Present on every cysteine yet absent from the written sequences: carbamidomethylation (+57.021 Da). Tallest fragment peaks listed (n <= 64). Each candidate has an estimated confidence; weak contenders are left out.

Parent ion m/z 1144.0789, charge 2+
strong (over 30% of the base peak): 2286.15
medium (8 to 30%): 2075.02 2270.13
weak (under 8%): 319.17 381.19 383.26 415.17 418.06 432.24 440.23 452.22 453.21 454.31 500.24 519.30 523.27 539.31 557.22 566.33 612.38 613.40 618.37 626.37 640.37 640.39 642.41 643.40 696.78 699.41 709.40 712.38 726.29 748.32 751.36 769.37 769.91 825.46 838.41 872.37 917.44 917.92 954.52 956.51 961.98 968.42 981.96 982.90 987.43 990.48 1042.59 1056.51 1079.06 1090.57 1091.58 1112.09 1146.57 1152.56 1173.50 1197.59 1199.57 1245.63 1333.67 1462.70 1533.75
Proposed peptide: LVIGAWNAENEPFM(ox)GPLISGR
Match confidence: 99%
Also possible: nothing close
Molecular formula: C103H159N27O30S | Monoisotopic mass: 2286.1467 Da | Precursor error: -1.5 ppm | Share of listed intensity explained: 22% | From protein: N-succinylglutamate 5-semialdehyde dehydrogenase 2 (astD2, Q9A7W2) | Residues: 307-327 | Organism: Caulobacter vibrioides | Observed mass: 2286.143 Da | Order not shown by the fragments: L1-V2, I3-A5, N10-E11, P12-M14, P16-I18, S19-R21
Interpreted peaks: 319.17 is y(3); 454.31 is b(5); 640.39 is b(6); 642.41 is y(6); 699.41 is y(7); 825.46 is b(8); 917.44 is y(16)++; 954.52 is b(9); 1090.57 is y(10); 1091.58 is y(10) isotope; 1112.09 is parent-CH4SO++; 1197.59 is b(11); 1333.67 is y(12); 1462.70 is y(13); 1533.75 is y(14); 2075.02 is y(19)

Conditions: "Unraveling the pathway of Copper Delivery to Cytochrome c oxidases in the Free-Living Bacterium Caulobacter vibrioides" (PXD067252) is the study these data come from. The sample was sourced from Caulobacter vibrioides NA1000. Conditions of this sample: strain: NA1000; material: whole cells. The proteins had been digested by trypsin. Mass spectrometer: timsTOF Pro.